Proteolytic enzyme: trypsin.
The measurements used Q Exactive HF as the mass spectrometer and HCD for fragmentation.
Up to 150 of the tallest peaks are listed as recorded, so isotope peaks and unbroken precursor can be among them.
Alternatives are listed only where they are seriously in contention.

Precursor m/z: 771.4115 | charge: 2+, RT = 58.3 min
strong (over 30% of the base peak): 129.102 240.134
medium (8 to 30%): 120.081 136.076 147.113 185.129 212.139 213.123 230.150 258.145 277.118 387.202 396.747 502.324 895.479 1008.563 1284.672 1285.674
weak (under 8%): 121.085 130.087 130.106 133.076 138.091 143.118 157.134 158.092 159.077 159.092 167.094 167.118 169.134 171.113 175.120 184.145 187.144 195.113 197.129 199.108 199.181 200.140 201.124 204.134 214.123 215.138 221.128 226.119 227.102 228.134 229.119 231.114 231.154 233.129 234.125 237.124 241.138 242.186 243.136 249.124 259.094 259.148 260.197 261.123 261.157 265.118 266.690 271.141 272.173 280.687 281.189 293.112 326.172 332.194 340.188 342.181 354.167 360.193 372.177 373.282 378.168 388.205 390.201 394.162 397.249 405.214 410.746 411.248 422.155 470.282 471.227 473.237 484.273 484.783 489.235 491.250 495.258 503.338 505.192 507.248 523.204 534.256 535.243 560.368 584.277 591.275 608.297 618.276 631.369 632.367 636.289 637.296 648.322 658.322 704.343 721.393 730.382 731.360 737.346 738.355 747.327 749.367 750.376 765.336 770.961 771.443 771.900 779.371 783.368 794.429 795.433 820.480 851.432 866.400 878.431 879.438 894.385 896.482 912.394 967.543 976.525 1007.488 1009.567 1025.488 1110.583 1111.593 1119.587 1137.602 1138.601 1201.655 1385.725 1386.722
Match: (cam)-VTFELTYEELLK, 0.85
Molecular formula: C72H112N14O23
Calculated monoisotopic mass: 1540.8025 Da
Precursor mass error: +3.9 ppm
Residues whose order the peaks leave open: none
Peak labels: a1+ at 129.10 | b2-H2O+ at 240.13 | a2+ at 230.15 | b2+ at 258.15 | immonium F at 120.08 | y10+ at 1284.67 | b3-H2O+ at 387.20 | y7+ at 895.48 | immonium Y at 136.08 | y8+ at 1008.56 | y1+ at 147.11 | y4+ at 502.32 | y10+ 13C at 1285.67 | FE internal at 277.12 | y9+ at 1137.60 | y6+ at 794.43 | y11+ at 1385.73 | y2+ at 260.20 | y3+ at 373.28 | b4+ at 534.26 | TF-CO internal at 221.13 | TF internal at 249.12 | YEE internal at 422.16 | y5+ at 631.37 | TYEE internal at 523.20 | y1-NH3+ at 130.09 | y7+ 13C at 896.48 | EEL internal at 372.18 | YEEL internal at 535.24 | y8+ 13C at 1009.57 | a1+ 13C at 130.11 | YE internal at 293.11 | y9+ 13C at 1138.60 | FEL internal at 390.20 | TFE internal at 378.17 | LT internal at 215.14 | TYE internal at 394.16 | y11+ 13C at 1386.72 | TY internal at 265.12 | EL internal at 243.14 | TFEL internal at 491.25 | y9-H2O+ at 1119.59 | LT-CO internal at 187.14 | EE internal at 259.09 | TF-H2O internal at 231.11 | y6+ 13C at 795.43 | ELTY internal at 507.25 | b3+ at 405.21 | y2-H2O+ at 242.19 | b2-H2O+ 13C at 241.14 | b3-H2O+ 13C at 388.21 | b6-H2O+ at 730.38 | LT-H2O internal at 197.13 | EEL-H2O internal at 354.17 | TY-CO internal at 237.12 | a2+ 13C at 231.15 | y5+ 13C at 632.37 | b2+ 13C at 259.15 | immonium F 13C at 121.09